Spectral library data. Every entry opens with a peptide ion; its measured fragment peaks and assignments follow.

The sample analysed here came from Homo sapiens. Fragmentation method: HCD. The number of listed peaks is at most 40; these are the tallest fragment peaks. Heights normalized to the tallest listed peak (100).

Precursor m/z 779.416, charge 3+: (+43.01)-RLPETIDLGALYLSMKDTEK
129.102   34.6 "y1-H2O"
130.086   9.9 "y1-NH3"
136.076   58.4 "imm(Y)"
147.113   12.0 "y1"
175.119   15.8
201.123   9.6 "internal LS"
229.118   11.3 "internal ID"
249.160   15.8 "internal LY-CO"
277.155   9.2 "internal LY"
313.198   8.4 "b2"
330.166   7.8 "internal TID"
377.200   11.9 "y3"
434.729   15.0 "b7++"
491.271   8.5 "b8++"
492.229   20.6 "y4"
508.266   16.6
519.782   23.1 "b9++"
539.293   18.6 "b4"
620.324   21.0 "y5"
640.341   30.4 "b5"
736.376   14.2
751.364   16.6 "y6"
753.424   15.7 "b6"
762.357   9.1
820.388   8.5 "y7-H2O"
838.397   63.0 "y7"
851.427   21.7 "b7-NH3"
868.451   100.0 "b7"
951.482   42.8 "y8"
1021.530   9.9 "b9-NH3"
1038.557   28.5 "b9"
1081.604   15.9 "a10"
1092.570   11.7 "b10-NH3"
1109.594   61.0 "b10"
1114.544   41.3 "y9"
1194.682   11.2 "a11"
1222.678   26.2 "b11"
1227.628   12.6 "y10"
1355.687   11.4 "y12"
1385.739   9.5 "b12"
Confidence: 0.99

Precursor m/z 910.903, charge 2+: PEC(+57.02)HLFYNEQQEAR
110.071   43.6 "imm(H)"
120.081   8.3 "imm(F)"
126.055   27.4
129.102   20.8
133.043   8.3 "imm(C(cam))"
138.055   51.1
168.065   29.5
175.119   31.2 "y1"
186.075   16.8
199.108   16.5 "a2"
204.086   49.7
210.025   13.6
226.155   22.5
227.102   26.4 "b2"
246.156   27.8 "y2"
251.150   13.7 "internal HL"
270.102   10.3 "internal C(+57.02)H-CO"
274.092   9.1
281.070   10.0
298.097   37.0 "internal C(+57.02)H"
387.133   40.1 "b3"
411.180   18.8 "internal C(+57.02)HL"
433.182   8.5
455.132   14.9
496.198   27.2 "a4"
524.192   36.3 "b4"
609.279   34.4 "a5"
631.314   18.6 "y5"
637.275   44.6 "b5"
717.836   10.9 "y11++"
760.352   11.5 "y6"
784.344   22.7 "b6"
797.852   10.9 "y12++"
798.358   13.5 "y12++ isotope"
862.878   9.5
874.402   33.1 "y7"
1037.464   62.6 "y8"
1184.534   100.0 "y9"
1297.619   44.7 "y10"
1434.673   20.6 "y11"
Confidence: 0.99

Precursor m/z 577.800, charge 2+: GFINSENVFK
120.082   34.3 "imm(F)"
129.103   17.9 "y1-H2O"
130.087   4.8 "y1-NH3"
134.994   34.2
136.076   8.8
147.114   13.9 "y1"
166.966   8.2
175.120   3.3
177.103   62.0 "a2"
202.084   3.6 "internal NS"
205.098   24.3 "b2"
228.135   10.2 "internal IN"
239.098   3.7
255.021   3.6
256.005   3.6
263.141   8.5
284.011   8.2
294.183   21.2 "y2"
299.063   4.6
313.025   9.5
318.183   3.9 "b3"
331.126   3.9 "internal NSE"
355.070   23.4
430.194   3.1 "internal SENV"
445.169   8.1 "internal NSEN"
454.977   14.9
465.957   3.9
478.975   3.8
496.992   3.8
507.293   10.1 "y4"
527.215   4.5
544.238   15.7
636.339   4.4 "y5"
723.371   41.0 "y6"
819.407   3.8 "y7-H2O"
820.388   21.5 "y7-NH3"
837.413   100.0 "y7"
837.570   3.8
933.466   3.2 "y8-NH3"
950.500   35.8 "y8"
Confidence: 0.99

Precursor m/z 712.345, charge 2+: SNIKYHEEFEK
129.102   67.0 "y1-H2O"
130.086   16.3 "y1-NH3"
147.113   24.1 "y1"
157.060   8.5
174.087   7.1 "a2"
185.055   6.9 "b2-NH3"
201.123   21.4
202.082   100.0 "b2"
229.118   11.0
240.134   11.7
242.186   13.6 "internal IK"
258.144   25.0 "y2-H2O"
267.108   8.5 "internal HE"
276.155   14.8 "y2"
301.129   11.7 "internal YH"
315.166   10.7 "b3"
396.150   7.2 "internal HEE"
423.223   14.0 "y3"
430.171   10.6 "internal YHE"
501.237   17.5 "b8++"
552.265   14.1 "y4"
555.266   12.7 "y8++"
559.214   12.5 "internal YHEE"
560.772   6.9
588.312   6.9 "b5-H2O"
606.322   10.4 "b5"
672.259   7.3
681.307   20.2 "y5"
703.343   7.1 "precursor-H2O++"
706.281   11.3
818.366   37.1 "y6"
835.322   10.7
872.424   7.6 "b7"
895.435   10.4
963.419   12.9 "y7-H2O"
981.429   56.8 "y7"
1001.468   8.4 "b8"
1065.541   9.3
1109.525   31.2 "y8"
1222.607   7.3 "y9"
Confidence: 0.99

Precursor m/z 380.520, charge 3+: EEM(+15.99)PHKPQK
110.072   19.5 "imm(H)"
129.102   64.0 "y1-H2O"
130.086   25.6 "y1-NH3"
147.113   25.0 "y1"
166.061   11.4
167.082   17.1
181.097   11.2
195.077   27.5
213.087   22.0
226.119   22.6 "internal PQ"
235.119   41.6 "internal PH"
241.082   19.7 "b2-H2O"
258.144   12.0 "y2-NH3"
266.161   18.6 "internal HK"
304.093   11.2
305.991   14.1
310.185   13.0
310.681   12.5 "y5-NH3++"
319.193   39.1 "y5++"
324.119   10.7
337.187   12.8
347.182   32.2
353.186   58.6
354.213   11.9 "y3-H2O"
358.714   14.5
359.210   15.2
363.214   21.9 "internal PHK"
367.719   100.0 "y6++"
368.514   15.2
371.732   13.5
372.224   67.1 "y3"
374.519   27.4 "precursor-H2O+++"
388.117   27.8 "b3-H2O"
409.237   14.0 "y7-CH4SO++"
441.236   15.8 "y7++"
464.752   14.7
500.320   28.9 "y4"
530.234   10.6
637.380   19.8 "y5"
734.432   11.5 "y6"
Confidence: 0.90

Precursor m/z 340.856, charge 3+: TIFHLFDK
110.072   7.0 "imm(H)"
120.081   14.5 "imm(F)"
129.103   6.7 "y1-H2O"
130.087   9.4 "y1-NH3"
142.123   4.6
143.118   4.3
147.113   12.5 "y1"
148.113   3.3
166.061   5.2
169.134   9.4
187.145   92.2 "a2"
197.129   2.8 "b2-H2O"
212.119   2.7
215.140   7.6 "b2"
226.119   2.8
233.166   11.1 "internal IF-CO"
250.989   23.7
251.151   3.2 "internal HL"
257.140   8.7 "internal FH-CO"
261.161   2.9 "internal IF"
262.140   12.1 "y2"
268.109   9.8
284.010   6.2
285.135   37.0 "internal FH"
330.180   36.6 "y5++"
335.187   2.7
380.210   2.7 "b6++"
386.196   6.1
394.710   3.1 "y6-H2O++"
398.220   16.0 "internal IFH"
403.714   100.0 "y6++"
409.209   16.6 "y3"
460.256   26.6 "y7++"
513.246   5.5 "internal HLFD"
522.294   38.3 "y4"
545.290   2.7 "internal FHLF"
659.352   22.6 "y5"
660.344   10.2
661.321   4.9
806.420   7.8 "y6"
Confidence: 0.99